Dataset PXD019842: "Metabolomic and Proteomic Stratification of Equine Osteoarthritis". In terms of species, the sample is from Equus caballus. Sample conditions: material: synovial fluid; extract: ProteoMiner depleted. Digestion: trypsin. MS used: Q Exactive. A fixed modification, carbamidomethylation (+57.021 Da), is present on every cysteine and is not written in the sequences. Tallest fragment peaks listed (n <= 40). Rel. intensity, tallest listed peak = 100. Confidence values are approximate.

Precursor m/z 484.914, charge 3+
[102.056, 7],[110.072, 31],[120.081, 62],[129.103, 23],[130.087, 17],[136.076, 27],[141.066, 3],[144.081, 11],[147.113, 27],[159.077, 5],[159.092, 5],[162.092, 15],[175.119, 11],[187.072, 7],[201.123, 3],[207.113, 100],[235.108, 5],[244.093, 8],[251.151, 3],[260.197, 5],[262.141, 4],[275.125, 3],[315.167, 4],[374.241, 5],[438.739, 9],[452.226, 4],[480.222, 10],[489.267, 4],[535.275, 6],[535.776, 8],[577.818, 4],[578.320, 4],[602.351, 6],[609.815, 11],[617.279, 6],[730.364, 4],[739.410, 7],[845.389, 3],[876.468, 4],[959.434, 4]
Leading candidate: SFGEGVHHLDNLK, probability 99%
Mods: none
Calculated monoisotopic mass: 1451.7157 Da
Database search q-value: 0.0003
Order not fixed by the main ion series: S1-F2, G3-V6
Ions assigned:
immonium E 102.056
immonium H 110.072
immonium F 120.081
y1-H2O 129.103
y1-NH3 130.087
y1 147.113
internal GE-CO 159.077
internal GE 187.072
a2 207.113
b2 235.108
internal GEG 244.093
internal HL 251.151
y2 260.197
internal HH 275.125
y3 374.241
y7++ 438.739
internal HLDN 480.222
y4 489.267
y5 602.351
y11++ 609.815
y6 739.410
y7 876.468